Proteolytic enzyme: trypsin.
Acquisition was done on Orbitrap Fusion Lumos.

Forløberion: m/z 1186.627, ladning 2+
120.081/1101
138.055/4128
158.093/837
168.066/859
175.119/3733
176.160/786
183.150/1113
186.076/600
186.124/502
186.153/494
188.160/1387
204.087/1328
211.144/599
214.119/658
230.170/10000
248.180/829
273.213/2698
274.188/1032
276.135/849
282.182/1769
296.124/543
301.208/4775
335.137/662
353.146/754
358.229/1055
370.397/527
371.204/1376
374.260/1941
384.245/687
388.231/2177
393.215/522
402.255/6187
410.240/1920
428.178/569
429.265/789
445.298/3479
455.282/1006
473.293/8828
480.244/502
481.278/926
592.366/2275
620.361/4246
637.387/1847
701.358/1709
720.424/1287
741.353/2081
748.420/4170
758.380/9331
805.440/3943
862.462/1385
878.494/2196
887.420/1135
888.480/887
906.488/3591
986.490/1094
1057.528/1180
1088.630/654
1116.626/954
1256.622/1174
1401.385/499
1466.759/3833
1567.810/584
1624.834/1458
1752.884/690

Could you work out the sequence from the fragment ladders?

Charge 2+ and m/z 1186.627 put the neutral mass of the precursor at 2371.239 Da.

Series: y; read from: C-terminus; start: water plus a proton (19.018):
y1 175.119: +156.101 = R
y2 274.188: +99.069 = V
y3 388.231: +114.043 = N
y 701.358: +313.127 = a stretch that the mass alone does not identify
y 758.380: +57.022 = G
y 887.420: +129.040 = E
y 986.490: +99.070 = V
y 1057.528: +71.038 = A
y 1256.622: +199.094 = a gap that could be A + Q
y 1466.759: +210.137 = a gap that could be L/I + P
y 1567.810: +101.051 = T
y 1624.834: +57.024 = G
y 1752.884: +128.050 = Q
MH+ - last y ion: 619.36 = a stretch that the mass alone does not identify

b series read N-terminus first; origin at a proton (1.007):
b1 301.208: +300.201 = A with the terminal +229.16
b2 402.255: +101.047 = T
b3 473.293: +71.038 = A
b4 620.361: +147.068 = F
b5 748.420: +128.059 = Q
b6 805.440: +57.020 = G
b7 906.488: +101.048 = T
b9 1116.626: +210.138 = a gap that could be L/I + P

These steps get as far as (tmt)-ATAFQGT<gap 210.138><gap 199.094>AVEG<gap 313.127>NVR, leaving the gaps open.

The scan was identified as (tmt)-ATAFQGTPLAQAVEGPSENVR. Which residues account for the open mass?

210.138 Da is PL, whose residues add up to 210.137.
199.094 Da is AQ, whose residues add up to 199.096.
313.127 Da is PSE, whose residues add up to 313.127.
The whole peptide comes to 2371.233 Da, against 2371.239 measured.

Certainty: near certain, 99%
Peaks accounted for: immonium F = 120.081; y1-NH3 = 158.093; y1 = 175.119; internal PL-CO = 183.150; internal NV-CO = 186.124; internal PL = 211.144; internal NV = 214.119; tag ion = 230.170; a1 = 273.213; y2 = 274.188; internal FQ = 276.135; internal PLA = 282.182; b1 = 301.208; y3-NH3 = 371.204; a2 = 374.260; b2-H2O = 384.245; y3 = 388.231; b2 = 402.255; internal PLAQ = 410.240; internal PSEN = 428.178; a3 = 445.298; b3-H2O = 455.282; b3 = 473.293; internal PLAQA = 481.278; a4 = 592.366; b4 = 620.361; y6 = 701.358; a5 = 720.424; y7-NH3 = 741.353; b5 = 748.420; y7 = 758.380; b6 = 805.440; a7 = 878.494; y8 = 887.420; b7-H2O = 888.480; b7 = 906.488; y9 = 986.490; y10 = 1057.528; a9 = 1088.630; b9 = 1116.626; y12 = 1256.622; y14 = 1466.759; y15 = 1567.810; y16 = 1624.834; y17 = 1752.884